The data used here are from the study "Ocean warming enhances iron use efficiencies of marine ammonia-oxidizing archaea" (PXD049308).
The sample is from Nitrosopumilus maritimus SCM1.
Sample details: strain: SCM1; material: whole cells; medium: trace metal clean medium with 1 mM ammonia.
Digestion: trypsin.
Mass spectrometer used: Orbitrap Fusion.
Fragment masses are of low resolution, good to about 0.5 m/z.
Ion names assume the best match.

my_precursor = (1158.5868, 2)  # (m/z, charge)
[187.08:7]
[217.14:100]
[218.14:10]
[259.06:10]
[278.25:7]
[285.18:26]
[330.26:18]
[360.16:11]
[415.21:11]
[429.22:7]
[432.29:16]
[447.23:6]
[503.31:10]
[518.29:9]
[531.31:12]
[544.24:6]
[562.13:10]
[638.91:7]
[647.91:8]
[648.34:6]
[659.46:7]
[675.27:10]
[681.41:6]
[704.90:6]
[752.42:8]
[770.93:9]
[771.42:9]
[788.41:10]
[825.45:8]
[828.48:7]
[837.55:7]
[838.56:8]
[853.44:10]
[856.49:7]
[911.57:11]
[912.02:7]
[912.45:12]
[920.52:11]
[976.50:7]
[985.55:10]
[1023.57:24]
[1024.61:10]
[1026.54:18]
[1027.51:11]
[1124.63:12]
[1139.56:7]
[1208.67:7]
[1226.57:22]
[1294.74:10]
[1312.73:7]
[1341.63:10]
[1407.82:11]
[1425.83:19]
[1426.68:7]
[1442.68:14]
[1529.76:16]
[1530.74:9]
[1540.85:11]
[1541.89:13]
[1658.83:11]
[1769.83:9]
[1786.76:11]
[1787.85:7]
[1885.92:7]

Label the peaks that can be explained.
217.14: y2
1023.57: b10
1425.83: b14
330.26: y3
1541.89: b15 M+1
1124.63: b11
1407.82: b14-H2O
1540.85: b15
853.44: b8
1024.61: b10 M+1
1294.74: b13-H2O
770.93: b15++
752.42: b7
647.91: b13-H2O++
825.45: a8
1312.73: b13
1885.92: y18
1426.68: b14 M+1
187.08: b2
544.24: b5
681.41: b6

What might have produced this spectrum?
SVFPIHATGITSTIDSTEELPT
Assignment confidence: 99%
Alternative assignments: n/a

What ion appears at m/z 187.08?
m/z 187.08 corresponds to b2, i.e. the first 2 residues (SV), charge 1+.

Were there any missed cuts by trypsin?
No site was missed.

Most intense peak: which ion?
Assignment for m/z 217.14: y2, i.e. the last 2 residues (PT), charge 1+.

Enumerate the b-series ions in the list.
b2, b5, b6, b7, b8, b10, b11, b13, b14 and b15.